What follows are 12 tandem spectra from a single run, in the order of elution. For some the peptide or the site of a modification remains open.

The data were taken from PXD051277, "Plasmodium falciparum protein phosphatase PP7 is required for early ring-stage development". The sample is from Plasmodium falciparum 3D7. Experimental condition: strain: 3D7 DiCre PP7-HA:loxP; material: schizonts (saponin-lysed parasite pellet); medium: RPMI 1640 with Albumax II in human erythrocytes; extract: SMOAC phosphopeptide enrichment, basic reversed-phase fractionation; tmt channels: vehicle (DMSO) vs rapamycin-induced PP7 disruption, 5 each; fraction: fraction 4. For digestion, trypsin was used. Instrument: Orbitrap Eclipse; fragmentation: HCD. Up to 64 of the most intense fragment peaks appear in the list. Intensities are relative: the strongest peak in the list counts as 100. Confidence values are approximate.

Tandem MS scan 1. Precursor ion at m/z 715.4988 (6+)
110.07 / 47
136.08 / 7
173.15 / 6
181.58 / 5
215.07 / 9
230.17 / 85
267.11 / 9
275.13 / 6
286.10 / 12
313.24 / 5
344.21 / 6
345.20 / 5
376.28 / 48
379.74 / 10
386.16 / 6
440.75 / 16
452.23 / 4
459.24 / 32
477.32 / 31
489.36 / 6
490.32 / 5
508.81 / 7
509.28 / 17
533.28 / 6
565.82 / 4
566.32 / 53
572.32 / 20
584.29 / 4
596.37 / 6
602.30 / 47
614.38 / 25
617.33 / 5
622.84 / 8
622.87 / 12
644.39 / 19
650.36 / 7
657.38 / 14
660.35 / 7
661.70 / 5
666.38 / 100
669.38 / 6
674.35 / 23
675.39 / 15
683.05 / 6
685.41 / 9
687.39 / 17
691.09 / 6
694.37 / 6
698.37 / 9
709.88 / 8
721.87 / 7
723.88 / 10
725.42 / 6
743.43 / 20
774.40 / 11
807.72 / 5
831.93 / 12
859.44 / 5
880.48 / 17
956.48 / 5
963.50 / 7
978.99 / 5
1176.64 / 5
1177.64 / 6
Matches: {"[+229.1629]-NDIIYDRNNVTTS[+79.9663]M[+15.9949]EAHNADNNQSNIHHEHTK[+229.1629] isolated at M+1": "45%", "[+229.1629]-NDIIYDRNNVTT[+79.9663]SM[+15.9949]EAHNADNNQSNIHHEHTK[+229.1629] isolated at M+1": "20%", "[+229.1629]-NDIIYDRNNVTTSM[+15.9949]EAHNADNNQS[+79.9663]N[+0.9840]IHHEHTK[+229.1629]": "5%", "[+229.1629]-NDIIYDRNNVTTSM[+15.9949]EAHNADNNQS[+79.9663]NIHHEHTK[+229.1629] isolated at M+1": "5%", "something else": "25%"}
Precursor neutral mass: 4286.949 Da (M+1 peak)
Fragment annotation, assuming the first:
- 376.28: y1
- 477.32: y2
- 614.38: y3
- 743.43: y4
- 880.48: y5
- 440.75: y5 2+
- 509.28: y6 2+
- 565.82: y7 2+
- 622.84: y8 2+
- 344.21: b1
- 459.24: b2
- 572.32: b3
- 685.41: b4
- 963.50: b6
- 617.33: b8 2+
- 674.35: b9 2+
- 723.88: b10 2+
- 774.40: b11 2+
- 596.37: y3-H2O
- 725.42: y4-H2O
- 721.87: y10-NH3 2+
- 859.44: b13-H3PO4 2+
- 267.11: internal-HE
- 275.13: internal-HH
- 452.23: internal-SNIH
- 110.07: immonium H
- 136.08: immonium Y
- 230.17: whole tag
- 566.32: y7 2+ iso1

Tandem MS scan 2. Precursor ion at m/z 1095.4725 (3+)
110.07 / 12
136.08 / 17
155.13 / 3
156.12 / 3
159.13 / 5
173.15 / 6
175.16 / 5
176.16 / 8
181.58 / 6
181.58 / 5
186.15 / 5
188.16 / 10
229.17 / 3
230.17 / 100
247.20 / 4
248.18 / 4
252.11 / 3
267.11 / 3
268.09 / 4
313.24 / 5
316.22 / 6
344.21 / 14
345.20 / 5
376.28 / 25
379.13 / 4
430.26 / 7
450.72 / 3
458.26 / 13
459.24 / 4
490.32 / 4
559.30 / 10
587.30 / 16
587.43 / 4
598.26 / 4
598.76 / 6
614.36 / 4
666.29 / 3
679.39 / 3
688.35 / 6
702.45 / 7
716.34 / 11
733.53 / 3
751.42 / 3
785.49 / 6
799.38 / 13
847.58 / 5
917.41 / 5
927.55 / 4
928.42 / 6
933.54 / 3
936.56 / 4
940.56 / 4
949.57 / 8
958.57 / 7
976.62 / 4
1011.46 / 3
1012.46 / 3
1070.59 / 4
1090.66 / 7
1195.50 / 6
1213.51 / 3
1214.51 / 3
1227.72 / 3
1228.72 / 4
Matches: {"[+229.1629]-NNEET[+79.9663]ETS[+79.9663]DY[+79.9663]YIEHNENK[+229.1629]K[+229.1629]": "25%", "[+229.1629]-NNEET[+79.9663]ET[+79.9663]S[+79.9663]DYYIEHNENK[+229.1629]K[+229.1629]": "20%", "[+229.1629]-NNEET[+79.9663]ETS[+79.9663]DYY[+79.9663]IEHNENK[+229.1629]K[+229.1629]": "15%", "[+229.1629]-NNEET[+79.9663]ET[+79.9663]SDY[+79.9663]YIEHNENK[+229.1629]K[+229.1629]": "15%", "something else": "25%"}
Localization is not certain.
Precursor neutral mass: 3283.396 Da
Fragment annotation, assuming the first:
- 376.28: y1
- 733.53: y2
- 847.58: y3
- 976.62: y4
- 1090.66: y5
- 1227.72: y6
- 614.36: y6 2+
- 344.21: b1
- 458.26: b2
- 587.30: b3
- 716.34: b4
- 799.38: b5-H3PO4
- 928.42: b6-H3PO4
- 316.22: a1
- 430.26: a2
- 559.30: a3
- 688.35: a4
- 110.07: immonium H
- 136.08: immonium Y
- 230.17: whole tag
- 1228.72: y6 iso1

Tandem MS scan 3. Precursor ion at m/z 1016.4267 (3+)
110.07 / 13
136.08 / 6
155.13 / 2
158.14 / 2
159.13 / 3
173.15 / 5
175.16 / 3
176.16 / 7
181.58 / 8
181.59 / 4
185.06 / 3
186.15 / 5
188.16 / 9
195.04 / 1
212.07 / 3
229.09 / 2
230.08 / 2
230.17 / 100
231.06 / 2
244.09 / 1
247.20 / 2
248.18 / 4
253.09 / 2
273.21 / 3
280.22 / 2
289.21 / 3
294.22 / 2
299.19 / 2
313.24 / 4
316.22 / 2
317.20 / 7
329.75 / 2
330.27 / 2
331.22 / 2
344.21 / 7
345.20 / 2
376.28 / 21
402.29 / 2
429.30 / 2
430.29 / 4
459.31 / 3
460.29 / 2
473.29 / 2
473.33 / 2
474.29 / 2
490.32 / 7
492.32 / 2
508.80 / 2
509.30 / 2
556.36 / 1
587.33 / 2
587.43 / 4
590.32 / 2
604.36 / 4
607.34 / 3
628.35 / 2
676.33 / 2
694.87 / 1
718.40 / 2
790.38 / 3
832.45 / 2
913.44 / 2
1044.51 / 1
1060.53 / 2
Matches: {"[+229.1629]-SLC[+57.0215]K[+229.1629]S[+79.9663]S[+79.9663]S[+79.9663]TC[+57.0215]YDNNNNNNK[+229.1629]": "20%", "[+229.1629]-SLC[+57.0215]K[+229.1629]S[+79.9663]SS[+79.9663]T[+79.9663]C[+57.0215]YDNNNNNNK[+229.1629]": "20%", "[+229.1629]-SLC[+57.0215]K[+229.1629]S[+79.9663]S[+79.9663]ST[+79.9663]C[+57.0215]YDNNNNNNK[+229.1629]": "15%", "[+229.1629]-SLC[+57.0215]K[+229.1629]S[+79.9663]SS[+79.9663]TC[+57.0215]Y[+79.9663]DNNNNNNK[+229.1629]": "15%", "something else": "30%"}
Localization is not certain.
Precursor neutral mass: 3046.258 Da
Fragment annotation, assuming the first:
- 376.28: y1
- 490.32: y2
- 604.36: y3
- 718.40: y4
- 832.45: y5
- 1060.53: y7
- 317.20: b1
- 430.29: b2
- 590.32: b3
- 474.29: b4 2+
- 473.29: y2-NH3
- 587.33: y3-NH3
- 508.80: b5-H3PO4 2+
- 289.21: a1
- 402.29: a2
- 136.08: immonium Y
- 230.17: whole tag

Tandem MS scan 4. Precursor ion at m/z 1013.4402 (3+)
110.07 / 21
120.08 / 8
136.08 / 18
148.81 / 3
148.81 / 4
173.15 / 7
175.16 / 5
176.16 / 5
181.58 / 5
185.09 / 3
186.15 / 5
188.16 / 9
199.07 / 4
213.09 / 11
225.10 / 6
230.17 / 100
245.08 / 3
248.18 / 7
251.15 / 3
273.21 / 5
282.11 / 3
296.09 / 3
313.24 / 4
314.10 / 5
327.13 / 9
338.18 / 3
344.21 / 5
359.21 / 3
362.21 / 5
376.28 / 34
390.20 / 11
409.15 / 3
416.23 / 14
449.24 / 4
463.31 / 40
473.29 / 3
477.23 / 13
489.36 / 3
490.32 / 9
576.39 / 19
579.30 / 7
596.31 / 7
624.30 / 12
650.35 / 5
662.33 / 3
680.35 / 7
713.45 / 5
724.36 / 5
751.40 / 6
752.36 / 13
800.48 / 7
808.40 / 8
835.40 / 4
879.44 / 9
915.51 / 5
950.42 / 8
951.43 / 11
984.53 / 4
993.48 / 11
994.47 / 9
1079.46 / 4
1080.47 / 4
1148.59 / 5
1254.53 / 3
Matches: {"[+229.1629]-ADYTQANLY[+79.9663]NSEDYSNQ[+0.9840]TC[+57.0215]NK[+229.1629]": "40%", "[+229.1629]-ADYTQANLY[+79.9663]NSEDYSN[+0.9840]QTC[+57.0215]NK[+229.1629]": "25%", "[+229.1629]-ADYTQAN[+0.9840]LY[+79.9663]NSEDYSNQTC[+57.0215]NK[+229.1629]": "25%"}
Protein match: Alpha/beta-hydrolase, putative (PF3D7_1328500, A0A5K1K859)
Precursor neutral mass: 3037.299 Da
Fragment annotation, assuming the first:
- 376.28: y1
- 490.32: y2
- 650.35: y3
- 751.40: y4
- 416.23: b2
- 579.30: b3
- 680.35: b4
- 808.40: b5
- 879.44: b6
- 993.48: b7
- 473.29: y2-NH3
- 662.33: b4-H2O
- 273.21: a1
- 136.08: immonium Y
- 230.17: whole tag

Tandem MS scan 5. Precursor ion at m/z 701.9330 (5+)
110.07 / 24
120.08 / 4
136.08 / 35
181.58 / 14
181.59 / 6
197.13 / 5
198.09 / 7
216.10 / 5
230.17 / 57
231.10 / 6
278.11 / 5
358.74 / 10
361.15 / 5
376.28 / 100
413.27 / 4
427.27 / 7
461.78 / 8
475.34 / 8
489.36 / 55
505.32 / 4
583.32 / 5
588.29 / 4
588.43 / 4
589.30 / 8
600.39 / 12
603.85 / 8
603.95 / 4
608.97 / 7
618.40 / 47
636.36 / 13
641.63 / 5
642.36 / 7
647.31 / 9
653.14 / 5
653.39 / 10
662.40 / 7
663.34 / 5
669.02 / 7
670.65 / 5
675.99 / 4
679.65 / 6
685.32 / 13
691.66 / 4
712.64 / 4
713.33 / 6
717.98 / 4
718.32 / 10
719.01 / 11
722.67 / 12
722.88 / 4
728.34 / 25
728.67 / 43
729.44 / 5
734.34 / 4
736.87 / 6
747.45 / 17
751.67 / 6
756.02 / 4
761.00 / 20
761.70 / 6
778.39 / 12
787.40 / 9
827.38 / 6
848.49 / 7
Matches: {"[+229.1629]-K[+229.1629]EHS[+79.9663]NEC[+57.0215]FTHNDNEVYNTEELK[+229.1629] isolated at M+1": "99%"}
Formula: C138[13C]12H230N36[15N]3O53PS
Calculated monoisotopic mass: 3503.6273 Da
Protein match: GYF domain-containing protein (PF3D7_0604500, C6KSP3)
Precursor neutral mass: 3504.629 Da (M+1 peak)
Fragment annotation:
- 376.28: y1
- 489.36: y2
- 618.40: y3
- 747.45: y4
- 848.49: y5
- 358.74: b2 2+
- 427.27: b3 2+
- 717.98: b13 3+
- 761.00: b14 3+
- 600.39: y3-H2O
- 729.44: y4-H2O
- 461.78: b4-H3PO4 2+
- 583.32: b6-H3PO4 2+
- 663.34: b7-H3PO4 2+
- 736.87: b8-H3PO4 2+
- 787.40: b9-H3PO4 2+
- 827.38: b9-H2O 2+
- 198.09: internal-NT-H2O
- 216.10: internal-NT
- 231.10: internal-TE
- 278.11: internal-YN
- 110.07: immonium H
- 120.08: immonium F
- 136.08: immonium Y
- 230.17: whole tag
- 718.32: b13 3+ iso1

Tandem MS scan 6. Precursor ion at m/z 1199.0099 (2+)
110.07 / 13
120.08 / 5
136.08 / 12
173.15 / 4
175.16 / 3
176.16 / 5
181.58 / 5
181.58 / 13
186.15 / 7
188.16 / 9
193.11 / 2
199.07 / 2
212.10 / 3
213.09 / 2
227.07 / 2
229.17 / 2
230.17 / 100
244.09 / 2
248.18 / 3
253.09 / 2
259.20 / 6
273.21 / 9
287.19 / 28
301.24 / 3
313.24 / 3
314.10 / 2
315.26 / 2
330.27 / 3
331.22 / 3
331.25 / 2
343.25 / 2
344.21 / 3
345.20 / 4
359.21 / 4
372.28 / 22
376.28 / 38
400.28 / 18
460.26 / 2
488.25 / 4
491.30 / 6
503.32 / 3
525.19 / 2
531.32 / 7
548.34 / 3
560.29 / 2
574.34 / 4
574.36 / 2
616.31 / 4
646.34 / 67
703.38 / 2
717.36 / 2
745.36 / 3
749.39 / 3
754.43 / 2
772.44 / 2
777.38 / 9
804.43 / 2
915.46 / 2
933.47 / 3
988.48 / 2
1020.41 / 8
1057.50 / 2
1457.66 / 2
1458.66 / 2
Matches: {"[+229.1629]-GIMDMPNS[+79.9663]EDETEM[+15.9949]DK[+229.1629] isolated at M+1": "50%", "[+229.1629]-GIMDMPNSEDET[+79.9663]EM[+15.9949]DK[+229.1629] isolated at M+1": "40%"}
Localization is not certain.
Protein match: Uncharacterized protein (PF3D7_1359900, A0A5K1K916)
Precursor neutral mass: 2396.005 Da (M+1 peak)
Fragment annotation, assuming the first:
- 376.28: y1
- 491.30: y2
- 287.19: b1
- 400.28: b2
- 531.32: b3
- 646.34: b4
- 777.38: b5
- 988.48: b7
- 574.34: y3-CH4SO
- 703.38: y4-CH4SO
- 804.43: y5-CH4SO
- 933.47: y6-CH4SO
- 1057.50: b8-H3PO4
- 259.20: a1
- 372.28: a2
- 503.32: a3
- 749.39: a5
- 212.10: internal-PN
- 230.17: whole tag

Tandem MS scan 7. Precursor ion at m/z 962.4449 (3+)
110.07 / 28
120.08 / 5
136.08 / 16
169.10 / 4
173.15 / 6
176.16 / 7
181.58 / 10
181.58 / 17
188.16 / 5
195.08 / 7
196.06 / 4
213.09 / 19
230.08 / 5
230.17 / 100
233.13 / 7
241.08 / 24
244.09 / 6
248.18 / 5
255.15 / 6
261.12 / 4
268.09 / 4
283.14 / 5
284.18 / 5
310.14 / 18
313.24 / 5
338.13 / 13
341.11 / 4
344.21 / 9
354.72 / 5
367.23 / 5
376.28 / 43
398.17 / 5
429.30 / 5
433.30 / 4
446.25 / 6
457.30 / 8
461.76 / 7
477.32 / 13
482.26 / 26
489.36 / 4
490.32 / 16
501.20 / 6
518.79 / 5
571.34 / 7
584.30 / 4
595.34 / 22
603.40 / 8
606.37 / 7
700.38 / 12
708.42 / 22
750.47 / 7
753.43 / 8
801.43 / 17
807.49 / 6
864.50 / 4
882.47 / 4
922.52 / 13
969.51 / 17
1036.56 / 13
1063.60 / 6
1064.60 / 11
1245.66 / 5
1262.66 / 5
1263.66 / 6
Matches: {"[+229.1629]-NINETS[+79.9663]SENENM[+15.9949]NISEFETK[+229.1629] isolated at M+1": "50%", "[+229.1629]-NINETSS[+79.9663]ENENM[+15.9949]NISEFETK[+229.1629] isolated at M+1": "35%", "something else": "15%"}
Localization is not certain.
Protein match: Kelch domain-containing protein, putative (PF3D7_1125800, Q8IIA6)
Precursor neutral mass: 2884.313 Da (M+1 peak)
Fragment annotation, assuming the first:
- 376.28: y1
- 477.32: y2
- 606.37: y3
- 753.43: y4
- 882.47: y5
- 969.51: y6
- 344.21: b1
- 457.30: b2
- 571.34: b3
- 700.38: b4
- 801.43: b5
- 429.30: a2
- 120.08: immonium F
- 230.17: whole tag

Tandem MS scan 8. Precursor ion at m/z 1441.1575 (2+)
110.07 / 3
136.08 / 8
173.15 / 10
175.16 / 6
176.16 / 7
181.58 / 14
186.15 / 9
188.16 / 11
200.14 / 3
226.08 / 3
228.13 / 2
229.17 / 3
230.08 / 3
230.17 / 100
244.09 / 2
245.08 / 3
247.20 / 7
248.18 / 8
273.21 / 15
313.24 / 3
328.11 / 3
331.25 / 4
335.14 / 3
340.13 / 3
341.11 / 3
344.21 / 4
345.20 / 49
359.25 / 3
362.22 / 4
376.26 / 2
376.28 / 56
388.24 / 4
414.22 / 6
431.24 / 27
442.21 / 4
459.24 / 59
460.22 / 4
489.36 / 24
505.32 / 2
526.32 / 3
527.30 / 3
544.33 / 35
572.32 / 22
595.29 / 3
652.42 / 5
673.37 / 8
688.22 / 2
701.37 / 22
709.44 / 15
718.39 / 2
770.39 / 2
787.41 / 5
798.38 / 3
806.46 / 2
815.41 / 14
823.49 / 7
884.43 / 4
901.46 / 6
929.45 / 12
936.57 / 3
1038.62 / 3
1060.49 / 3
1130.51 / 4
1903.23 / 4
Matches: {"[+229.1629]-DNIENNMSEENDET[+79.9663]LNGYIK[+229.1629] isolated at M+1": "70%", "[+229.1629]-DNIENNMS[+79.9663]EENDETLNGYIK[+229.1629] isolated at M+1": "30%"}
Localization is not certain.
Protein match: tRNA m5C-methyltransferase, putative (PF3D7_0704200, Q8IC28)
Precursor neutral mass: 2880.300 Da (M+1 peak)
Fragment annotation, assuming the first:
- 376.28: y1
- 489.36: y2
- 652.42: y3
- 709.44: y4
- 823.49: y5
- 936.57: y6
- 345.20: b1
- 459.24: b2
- 572.32: b3
- 701.37: b4
- 815.41: b5
- 929.45: b6
- 1060.49: b7
- 359.25: y1-NH3
- 806.46: y5-NH3
- 442.21: b2-NH3
- 798.38: b5-NH3
- 431.24: a2
- 544.33: a3
- 673.37: a4
- 787.41: a5
- 901.46: a6
- 200.14: internal-NI-CO
- 226.08: internal-EN-H2O
- 228.13: internal-NI
- 230.08: internal-ND
- 244.09: internal-EN
- 245.08: internal-DE
- 335.14: internal-NGY
- 136.08: immonium Y
- 230.17: whole tag

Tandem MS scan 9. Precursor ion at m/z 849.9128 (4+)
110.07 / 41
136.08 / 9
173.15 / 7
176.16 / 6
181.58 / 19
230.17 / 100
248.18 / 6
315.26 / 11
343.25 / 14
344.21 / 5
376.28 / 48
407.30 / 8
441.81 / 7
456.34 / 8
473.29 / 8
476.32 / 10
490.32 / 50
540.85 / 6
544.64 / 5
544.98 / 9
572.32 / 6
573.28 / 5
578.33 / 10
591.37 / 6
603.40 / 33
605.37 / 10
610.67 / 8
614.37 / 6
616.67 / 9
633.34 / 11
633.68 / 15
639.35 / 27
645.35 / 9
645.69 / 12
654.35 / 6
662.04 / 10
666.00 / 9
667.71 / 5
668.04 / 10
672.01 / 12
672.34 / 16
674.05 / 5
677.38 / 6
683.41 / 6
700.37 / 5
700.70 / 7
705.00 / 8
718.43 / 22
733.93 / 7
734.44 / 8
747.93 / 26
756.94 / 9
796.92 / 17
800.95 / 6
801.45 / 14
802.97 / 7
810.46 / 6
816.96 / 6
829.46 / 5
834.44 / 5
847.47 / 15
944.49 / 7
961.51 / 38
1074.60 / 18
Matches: {"[+229.1629]-ILK[+229.1629]S[+79.9663]S[+79.9663]EEVGEHTNS[+79.9663]IINEDINK[+229.1629]": "40%", "[+229.1629]-ILK[+229.1629]S[+79.9663]S[+79.9663]EEVGEHT[+79.9663]NSIINEDINK[+229.1629]": "35%", "[+229.1629]-ILK[+229.1629]S[+79.9663]SEEVGEHT[+79.9663]NS[+79.9663]IINEDINK[+229.1629]": "15%"}
Localization is not certain.
Protein match: RNA-binding protein, putative (PF3D7_1004400, Q8IJZ3)
Precursor neutral mass: 3395.622 Da
Fragment annotation, assuming the first:
- 376.28: y1
- 490.32: y2
- 603.40: y3
- 718.43: y4
- 847.47: y5
- 961.51: y6
- 1074.60: y7
- 343.25: b1
- 456.34: b2
- 407.30: b3 2+
- 473.29: y2-NH3
- 829.46: y5-H2O
- 944.49: y6-NH3
- 441.81: b4-H3PO4 2+
- 654.35: b7-H3PO4 2+
- 796.92: b10-H3PO4 2+
- 315.26: a1
- 110.07: immonium H
- 230.17: whole tag

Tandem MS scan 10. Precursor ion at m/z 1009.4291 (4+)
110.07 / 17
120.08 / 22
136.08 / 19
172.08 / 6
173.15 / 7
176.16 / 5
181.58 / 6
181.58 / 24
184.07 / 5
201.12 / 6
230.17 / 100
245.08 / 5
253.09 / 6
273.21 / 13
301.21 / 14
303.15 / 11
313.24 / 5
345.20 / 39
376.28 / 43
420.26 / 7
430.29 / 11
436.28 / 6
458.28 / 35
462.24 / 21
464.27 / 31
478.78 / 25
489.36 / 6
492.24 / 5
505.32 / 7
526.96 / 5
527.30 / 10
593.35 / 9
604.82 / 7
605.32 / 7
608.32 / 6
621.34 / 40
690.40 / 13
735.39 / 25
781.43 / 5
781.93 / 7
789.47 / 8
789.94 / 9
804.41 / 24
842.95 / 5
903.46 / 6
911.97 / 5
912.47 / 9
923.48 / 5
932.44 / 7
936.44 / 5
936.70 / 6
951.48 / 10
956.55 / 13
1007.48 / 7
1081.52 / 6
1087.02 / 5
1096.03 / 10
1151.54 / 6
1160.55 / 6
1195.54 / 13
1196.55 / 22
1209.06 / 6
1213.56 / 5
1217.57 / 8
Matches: no peptide assigned
Precursor neutral mass: 4033.687 Da

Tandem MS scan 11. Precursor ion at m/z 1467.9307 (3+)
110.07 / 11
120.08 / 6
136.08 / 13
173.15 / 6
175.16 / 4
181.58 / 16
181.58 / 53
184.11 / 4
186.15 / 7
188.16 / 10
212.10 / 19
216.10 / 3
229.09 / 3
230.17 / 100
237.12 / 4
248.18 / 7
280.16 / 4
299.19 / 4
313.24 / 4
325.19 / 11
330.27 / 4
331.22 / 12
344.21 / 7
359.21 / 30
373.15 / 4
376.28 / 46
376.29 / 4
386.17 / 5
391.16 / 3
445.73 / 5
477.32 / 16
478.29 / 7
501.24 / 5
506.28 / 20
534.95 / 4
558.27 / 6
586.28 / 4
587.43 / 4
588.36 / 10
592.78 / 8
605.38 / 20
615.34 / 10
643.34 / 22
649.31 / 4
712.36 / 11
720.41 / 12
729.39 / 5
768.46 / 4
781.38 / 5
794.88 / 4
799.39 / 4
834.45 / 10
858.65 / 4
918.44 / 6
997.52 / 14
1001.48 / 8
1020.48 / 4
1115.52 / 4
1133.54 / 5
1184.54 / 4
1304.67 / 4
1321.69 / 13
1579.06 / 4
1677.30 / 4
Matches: {"[+229.1629]-EFHS[+79.9663]SHT[+79.9663]NS[+79.9663]IT[+79.9663]NGYTDTFNNTYPNIYNDQTK[+229.1629]": "10%", "[+229.1629]-EFHSS[+79.9663]HT[+79.9663]NS[+79.9663]IT[+79.9663]NGYTDTFNNTYPNIYNDQTK[+229.1629]": "10%", "[+229.1629]-EFHS[+79.9663]SHTNS[+79.9663]IT[+79.9663]NGYT[+79.9663]DTFNNTYPNIYNDQTK[+229.1629]": "10%", "[+229.1629]-EFHS[+79.9663]SHTNS[+79.9663]IT[+79.9663]NGYTDT[+79.9663]FNNTYPNIYNDQTK[+229.1629]": "5%", "something else": "65%"}
Localization is not certain.
Precursor neutral mass: 4400.770 Da
Fragment annotation, assuming the first:
- 376.28: y1
- 477.32: y2
- 605.38: y3
- 720.41: y4
- 834.45: y5
- 997.52: y6
- 1321.69: y9
- 359.21: b1
- 506.28: b2
- 643.34: b3
- 588.36: y3-NH3
- 1304.67: y9-NH3
- 712.36: b4-H3PO4
- 799.39: b5-H3PO4
- 331.22: a1
- 478.29: a2
- 615.34: a3
- 184.11: internal-PN-CO
- 212.10: internal-PN
- 216.10: internal-NT
- 229.09: internal-NN
- 325.19: internal-PNI
- 110.07: immonium H
- 120.08: immonium F
- 136.08: immonium Y
- 230.17: whole tag

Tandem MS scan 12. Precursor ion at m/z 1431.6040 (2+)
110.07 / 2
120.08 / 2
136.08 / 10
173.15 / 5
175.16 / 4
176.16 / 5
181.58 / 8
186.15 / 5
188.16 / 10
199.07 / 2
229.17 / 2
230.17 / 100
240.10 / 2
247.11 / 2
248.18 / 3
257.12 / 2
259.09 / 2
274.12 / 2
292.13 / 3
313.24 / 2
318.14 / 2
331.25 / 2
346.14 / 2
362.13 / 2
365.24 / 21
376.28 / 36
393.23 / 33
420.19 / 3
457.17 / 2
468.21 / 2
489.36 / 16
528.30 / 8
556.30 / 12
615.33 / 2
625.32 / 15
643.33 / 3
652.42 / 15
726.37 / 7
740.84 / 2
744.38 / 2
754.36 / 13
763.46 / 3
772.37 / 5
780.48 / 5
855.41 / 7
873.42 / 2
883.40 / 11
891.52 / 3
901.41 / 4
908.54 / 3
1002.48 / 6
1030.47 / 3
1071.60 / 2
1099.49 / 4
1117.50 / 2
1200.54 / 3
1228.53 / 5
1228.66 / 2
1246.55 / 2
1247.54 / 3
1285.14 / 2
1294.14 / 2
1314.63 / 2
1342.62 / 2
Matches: {"[+229.1629]-YYSEEFS[+79.9663]EIS[+79.9663]S[+79.9663]YQQYLK[+229.1629]": "80%", "something else": "20%"}
Precursor neutral mass: 2861.193 Da
Fragment annotation:
- 376.28: y1
- 489.36: y2
- 652.42: y3
- 780.48: y4
- 908.54: y5
- 1071.60: y6
- 393.23: b1
- 556.30: b2
- 643.33: b3
- 772.37: b4
- 901.41: b5
- 763.46: y4-NH3
- 891.52: y5-NH3
- 625.32: b3-H2O
- 754.36: b4-H2O
- 883.40: b5-H2O
- 1030.47: b6-H2O
- 1117.50: b7-H3PO4
- 1246.55: b8-H3PO4
- 365.24: a1
- 528.30: a2
- 615.33: a3
- 744.38: a4
- 873.42: a5
- 257.12: internal-QQ
- 259.09: internal-EE
- 292.13: internal-YQ
- 420.19: internal-YQQ
- 120.08: immonium F
- 136.08: immonium Y
- 230.17: whole tag
- 1247.54: b8-H3PO4 iso1